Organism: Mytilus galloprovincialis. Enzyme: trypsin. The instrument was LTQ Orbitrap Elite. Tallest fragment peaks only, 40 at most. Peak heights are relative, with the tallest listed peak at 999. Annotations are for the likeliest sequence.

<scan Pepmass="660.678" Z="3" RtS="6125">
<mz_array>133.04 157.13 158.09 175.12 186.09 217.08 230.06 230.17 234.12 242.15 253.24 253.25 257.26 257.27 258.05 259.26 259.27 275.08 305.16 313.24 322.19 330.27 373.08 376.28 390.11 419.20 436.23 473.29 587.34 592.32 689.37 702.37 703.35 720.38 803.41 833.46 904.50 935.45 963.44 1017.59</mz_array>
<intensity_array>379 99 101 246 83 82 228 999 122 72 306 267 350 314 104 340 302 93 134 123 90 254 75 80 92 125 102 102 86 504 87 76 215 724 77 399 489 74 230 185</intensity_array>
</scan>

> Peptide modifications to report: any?
Yep: carbamidomethylation on C1 and a TMT 6/10/11-plex tag on K4.

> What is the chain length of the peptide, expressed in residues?
The peptide has 15 residues.

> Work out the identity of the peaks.
a(1): 133.04
y(1)-NH3: 158.09
y(1): 175.12
internal QG: 186.09
internal SE: 217.08
cleaved tag: 230.17
internal IQ: 242.15
b(2)-NH3: 258.05
b(2): 275.08
y(2)-NH3: 305.16
y(2): 322.19
b(3)-NH3: 373.08
b(3): 390.11
y(3)-NH3: 419.20
y(3): 436.23
internal DK(tmt): 473.29
internal NDK(tmt): 587.34
y(5): 592.32
internal DK(tmt)SE: 689.37
y(6)-NH3: 703.35
y(6): 720.38
y(7): 833.46
y(8): 904.50
a(6): 935.45
b(6): 963.44
y(9): 1017.59

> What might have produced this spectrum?
C(cam)NDK(tmt)SELAIQGVNFR
Chance of being right: 0.99